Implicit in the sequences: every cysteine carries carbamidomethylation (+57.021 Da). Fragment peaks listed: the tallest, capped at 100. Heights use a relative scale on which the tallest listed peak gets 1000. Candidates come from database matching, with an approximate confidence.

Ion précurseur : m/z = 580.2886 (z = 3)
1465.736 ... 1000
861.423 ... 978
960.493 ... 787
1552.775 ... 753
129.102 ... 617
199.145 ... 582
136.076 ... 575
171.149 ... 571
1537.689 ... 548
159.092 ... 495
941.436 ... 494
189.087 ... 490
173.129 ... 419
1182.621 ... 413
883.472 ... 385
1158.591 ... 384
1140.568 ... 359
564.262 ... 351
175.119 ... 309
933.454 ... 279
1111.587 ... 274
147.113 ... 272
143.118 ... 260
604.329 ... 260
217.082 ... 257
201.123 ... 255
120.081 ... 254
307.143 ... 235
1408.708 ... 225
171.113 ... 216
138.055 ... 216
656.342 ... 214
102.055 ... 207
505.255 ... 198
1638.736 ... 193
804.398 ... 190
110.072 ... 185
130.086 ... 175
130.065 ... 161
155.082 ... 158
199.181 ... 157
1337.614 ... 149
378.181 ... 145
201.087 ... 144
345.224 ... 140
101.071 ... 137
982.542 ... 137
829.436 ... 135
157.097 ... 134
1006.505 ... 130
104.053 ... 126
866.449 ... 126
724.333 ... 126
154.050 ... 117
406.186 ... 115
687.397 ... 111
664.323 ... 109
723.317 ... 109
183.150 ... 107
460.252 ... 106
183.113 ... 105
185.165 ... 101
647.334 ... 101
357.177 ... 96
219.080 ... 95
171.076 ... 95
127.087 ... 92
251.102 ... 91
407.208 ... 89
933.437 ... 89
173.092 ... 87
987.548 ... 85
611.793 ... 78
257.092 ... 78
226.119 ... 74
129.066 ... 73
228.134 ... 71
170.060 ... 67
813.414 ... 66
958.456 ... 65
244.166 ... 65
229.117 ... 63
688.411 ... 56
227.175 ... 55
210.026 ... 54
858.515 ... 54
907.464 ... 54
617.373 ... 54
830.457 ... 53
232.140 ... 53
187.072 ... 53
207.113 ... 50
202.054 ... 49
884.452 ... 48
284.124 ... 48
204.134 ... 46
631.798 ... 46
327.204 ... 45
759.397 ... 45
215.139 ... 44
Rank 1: WSGPEAEVPESAARPR (confidence 0.99)
PTMs: none | Molecular formula: C75H115N23O25 | Mass error: +0.3 ppm | Share of listed intensity explained: 23% | Cleavages seen: 9 of 15 | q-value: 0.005 | Source protein: FCP1 homology domain-containing protein (Tb03.30P12.1170, Q57ZA0) | Protein's organism: Trypanosoma brucei | Neutral mass: 1737.844 Da | Order taken from the database: P9-P15
Explained peaks: 175.119 (y1), 883.472 (y8), 982.542 (y9), 1111.587 (y10), 1182.621 (y11), 656.342 (y12++), 1408.708 (y13), 1465.736 (y14), 1552.775 (y15), 866.449 (y8-NH3), 647.334 (y12-H2O++), 284.124 (int. GPE), 102.055 (imm(E)), 159.092 (imm(W))

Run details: The sample is from Trypanosoma brucei. The sample: material: cells; time: bloodstream form. Digestion enzyme: trypsin. Mass spectrometer used: Q Exactive. Fragment peaks have been charge-reduced to 1+ wherever their charge could be determined.